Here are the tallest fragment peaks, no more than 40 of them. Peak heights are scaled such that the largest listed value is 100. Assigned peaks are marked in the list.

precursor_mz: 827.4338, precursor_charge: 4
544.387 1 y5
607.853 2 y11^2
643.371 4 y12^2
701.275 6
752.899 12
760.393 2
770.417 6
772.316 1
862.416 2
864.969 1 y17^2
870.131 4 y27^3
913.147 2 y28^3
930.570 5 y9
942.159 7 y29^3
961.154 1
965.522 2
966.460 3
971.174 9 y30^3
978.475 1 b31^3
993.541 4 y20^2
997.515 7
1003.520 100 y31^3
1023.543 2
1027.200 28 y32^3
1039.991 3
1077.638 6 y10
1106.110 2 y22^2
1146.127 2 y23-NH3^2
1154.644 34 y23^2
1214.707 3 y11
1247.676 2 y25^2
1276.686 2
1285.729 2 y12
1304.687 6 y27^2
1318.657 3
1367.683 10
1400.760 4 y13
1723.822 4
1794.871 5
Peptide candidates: {"NLAPSSEGGGEPPKGSLGSAIDAHFGSLEGLVKK": 0.99}
Molecular formula: C144H232N40O49
Monoisotopic mass: 3305.6892 Da
Intensity explained: 77%
Cleavages seen: 18 of 33
Observed mass: 3305.706 Da

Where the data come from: Sample organism: Arabidopsis thaliana. The sample: strain: Col-0; time: 2.5 weeks growth; medium: soil, 16 hour photoperiod. Cleaved with trypsin. Source instrument: Q Exactive.